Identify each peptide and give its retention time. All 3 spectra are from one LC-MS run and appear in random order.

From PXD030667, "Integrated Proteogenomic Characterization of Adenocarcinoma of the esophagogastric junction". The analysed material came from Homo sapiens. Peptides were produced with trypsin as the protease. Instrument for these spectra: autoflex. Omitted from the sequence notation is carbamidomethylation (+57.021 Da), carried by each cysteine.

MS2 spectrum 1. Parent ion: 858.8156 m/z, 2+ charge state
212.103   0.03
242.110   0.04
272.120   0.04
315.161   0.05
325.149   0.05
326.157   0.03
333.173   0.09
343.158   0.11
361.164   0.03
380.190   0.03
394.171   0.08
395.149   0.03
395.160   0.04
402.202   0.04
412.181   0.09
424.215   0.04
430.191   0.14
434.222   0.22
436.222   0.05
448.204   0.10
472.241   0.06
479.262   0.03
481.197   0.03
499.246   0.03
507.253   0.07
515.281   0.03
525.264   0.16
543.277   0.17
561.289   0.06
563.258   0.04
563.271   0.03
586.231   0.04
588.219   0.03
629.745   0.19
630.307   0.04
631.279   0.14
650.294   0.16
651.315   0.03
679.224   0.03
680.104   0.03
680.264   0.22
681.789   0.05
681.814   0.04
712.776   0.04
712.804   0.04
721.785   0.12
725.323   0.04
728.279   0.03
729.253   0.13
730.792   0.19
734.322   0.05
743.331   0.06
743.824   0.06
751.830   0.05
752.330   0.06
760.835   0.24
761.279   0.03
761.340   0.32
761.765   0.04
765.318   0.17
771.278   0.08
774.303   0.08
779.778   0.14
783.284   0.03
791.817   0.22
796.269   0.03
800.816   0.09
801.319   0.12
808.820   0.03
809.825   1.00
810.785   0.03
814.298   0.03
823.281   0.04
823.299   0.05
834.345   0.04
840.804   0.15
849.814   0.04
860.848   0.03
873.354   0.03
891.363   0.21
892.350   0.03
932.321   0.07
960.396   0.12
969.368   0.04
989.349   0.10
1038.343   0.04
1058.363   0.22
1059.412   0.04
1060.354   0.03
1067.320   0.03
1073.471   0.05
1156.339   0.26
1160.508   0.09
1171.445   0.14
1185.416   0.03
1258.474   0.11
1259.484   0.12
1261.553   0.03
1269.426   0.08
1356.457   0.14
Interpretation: ASTTSLS(+79.97)GS(+79.97)DSETEGK - 0.99
Matched peaks:
242.110  b3-H2O
315.161  y3-H2O
333.173  y3
343.158  b4-H2O
430.191  b5-H2O
434.222  y4
448.204  b5
543.277  b6-H2O
561.289  b6
563.271  y5
586.231  y11-H3PO4 2+
629.745  y12-H3PO4 2+
630.307  b7-H3PO4
650.294  y6
680.264  y13-H3PO4 2+
728.279  b7
729.253  y13 2+
730.792  y14-H3PO4 2+
765.318  y7
771.278  y14-NH3 2+
774.303  y15-H3PO4 2+
779.778  y14 2+
809.825  prec-H3PO4 2+
814.298  y15-H2O 2+
823.299  y15 2+
834.345  y8-H3PO4
849.814  prec-H2O 2+
891.363  y9-H3PO4
932.321  y8
969.368  b10-H3PO4
989.349  y9
1058.363  y10-H3PO4
1067.320  b10
1156.339  y10
1171.445  y11-H3PO4
1185.416  b12-H3PO4
1258.474  y12-H3PO4
1259.484  y12-H3PO4 isotope
1269.426  y11
1356.457  y12
RT: 18.6 min

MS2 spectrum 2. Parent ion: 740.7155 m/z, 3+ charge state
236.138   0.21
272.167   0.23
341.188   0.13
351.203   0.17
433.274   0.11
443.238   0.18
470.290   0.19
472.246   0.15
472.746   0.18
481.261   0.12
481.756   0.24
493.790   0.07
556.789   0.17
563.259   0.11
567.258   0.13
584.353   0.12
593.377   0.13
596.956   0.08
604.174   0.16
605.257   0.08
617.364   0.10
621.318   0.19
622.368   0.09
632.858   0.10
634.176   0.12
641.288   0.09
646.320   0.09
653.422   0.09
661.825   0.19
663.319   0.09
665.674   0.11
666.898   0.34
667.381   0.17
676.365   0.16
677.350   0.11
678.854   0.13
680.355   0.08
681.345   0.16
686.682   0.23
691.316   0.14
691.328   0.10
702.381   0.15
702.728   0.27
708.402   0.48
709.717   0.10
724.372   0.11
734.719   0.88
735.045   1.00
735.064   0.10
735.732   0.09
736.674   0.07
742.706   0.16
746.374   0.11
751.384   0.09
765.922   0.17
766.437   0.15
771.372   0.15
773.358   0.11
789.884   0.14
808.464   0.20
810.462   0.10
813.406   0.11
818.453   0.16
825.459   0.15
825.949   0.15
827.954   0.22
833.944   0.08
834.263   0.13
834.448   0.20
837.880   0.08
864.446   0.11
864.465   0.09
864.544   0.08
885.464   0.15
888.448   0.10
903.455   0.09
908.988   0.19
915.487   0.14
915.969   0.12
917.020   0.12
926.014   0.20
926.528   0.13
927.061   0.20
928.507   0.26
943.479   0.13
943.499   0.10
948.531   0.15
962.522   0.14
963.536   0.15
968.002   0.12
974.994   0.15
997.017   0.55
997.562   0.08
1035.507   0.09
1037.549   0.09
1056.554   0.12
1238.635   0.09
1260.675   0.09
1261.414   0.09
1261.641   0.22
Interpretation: QVYYHVLGLGEPLALKS(+79.97)PR - 0.99
Matched peaks:
272.167  y2
341.188  y3-H3PO4
443.238  b7-H2O 2+
472.246  b8-NH3 2+
472.746  y8-NH3 2+
481.261  y8 2+
556.789  b10-H2O 2+
563.259  VYYH internal
567.258  y4
621.318  b11-H2O 2+
653.422  y6-H3PO4
663.319  y5-NH3
666.898  y13-H3PO4 2+
678.854  b12 2+
680.355  y5
691.316  b5
734.719  prec-H2O 3+
735.045  prec-NH3 3+
751.384  y6
773.358  b6-NH3
818.453  b15-H2O 2+
833.944  y15 2+
864.465  y7
885.464  b7-H2O
903.455  b7
915.487  y16 2+
926.014  b17-H3PO4 2+
943.479  b8-NH3
943.499  y8-H2O
974.994  b17 2+
997.017  y17 2+
997.562  y18-H3PO4 2+
1037.549  y18-H2O 2+
1056.554  b9-NH3
1260.675  y11
RT: 51.9 min

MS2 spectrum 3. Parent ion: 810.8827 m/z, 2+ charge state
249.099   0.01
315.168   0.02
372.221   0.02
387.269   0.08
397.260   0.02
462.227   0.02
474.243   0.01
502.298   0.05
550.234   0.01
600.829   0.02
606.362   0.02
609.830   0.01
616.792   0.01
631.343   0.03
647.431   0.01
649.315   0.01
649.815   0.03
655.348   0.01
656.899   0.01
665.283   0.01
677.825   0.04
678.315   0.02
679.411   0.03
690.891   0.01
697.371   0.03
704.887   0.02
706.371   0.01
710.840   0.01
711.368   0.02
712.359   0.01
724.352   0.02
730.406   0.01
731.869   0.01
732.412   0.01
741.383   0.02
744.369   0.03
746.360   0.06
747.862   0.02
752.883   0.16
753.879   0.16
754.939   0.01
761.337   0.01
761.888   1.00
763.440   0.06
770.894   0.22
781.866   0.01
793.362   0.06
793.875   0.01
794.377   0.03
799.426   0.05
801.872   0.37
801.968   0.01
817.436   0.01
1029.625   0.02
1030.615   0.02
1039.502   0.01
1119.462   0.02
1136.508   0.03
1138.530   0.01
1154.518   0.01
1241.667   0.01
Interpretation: EHGPFRS(+79.97)VEDLVR - 0.99
Matched peaks:
249.099  b2-H2O
387.269  y3
502.298  y4
550.234  b5-H2O
631.343  y5
649.315  y10 2+
665.283  b11-H2O 2+
677.825  y11 2+
697.371  y12-H3PO4 2+
724.352  b6
730.406  y6
746.360  y12 2+
761.888  prec-H3PO4 2+
793.362  b7-H3PO4
799.426  y7-H3PO4
801.872  prec-H2O 2+
1119.462  b9
1136.508  b10-H3PO4
RT: 40.5 min